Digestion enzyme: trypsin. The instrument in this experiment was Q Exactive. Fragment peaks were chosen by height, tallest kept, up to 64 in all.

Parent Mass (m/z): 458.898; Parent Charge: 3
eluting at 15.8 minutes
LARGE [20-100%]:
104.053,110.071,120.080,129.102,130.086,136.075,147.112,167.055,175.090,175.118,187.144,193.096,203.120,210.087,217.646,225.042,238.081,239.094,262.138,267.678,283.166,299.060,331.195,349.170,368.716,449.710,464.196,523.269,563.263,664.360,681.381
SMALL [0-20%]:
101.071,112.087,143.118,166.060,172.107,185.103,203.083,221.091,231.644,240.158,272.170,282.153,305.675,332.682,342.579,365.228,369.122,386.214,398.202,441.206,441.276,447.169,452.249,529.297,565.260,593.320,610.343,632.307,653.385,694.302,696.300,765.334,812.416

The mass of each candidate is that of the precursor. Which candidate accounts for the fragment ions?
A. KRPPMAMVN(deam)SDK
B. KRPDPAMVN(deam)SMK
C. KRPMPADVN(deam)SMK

A fits best. Tally of matched b and y ions: 13 for A, 1 for B and 6 for C.

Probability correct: 99%
Fragment annotation:
* 104.053 = immonium M
* 112.087 = immonium R-NH3
* 129.102 = y1-H2O
* 130.086 = y1-NH3
* 147.112 = y1
* 175.090 = y3²⁺
* 231.644 = b4-NH3²⁺
* 240.158 = b4²⁺
* 262.138 = y2
* 305.675 = b5²⁺
* 332.682 = b6-NH3²⁺
* 349.170 = y3
* 365.228 = b3-NH3
* 398.202 = b7-NH3²⁺
* 447.169 = y4-NH3
* 464.196 = y4
* 563.263 = y5
* 593.320 = b5-NH3
* 610.343 = b5
* 653.385 = a6
* 664.360 = b6-NH3
* 681.381 = b6
* 694.302 = y6
* 765.334 = y7
* 812.416 = b7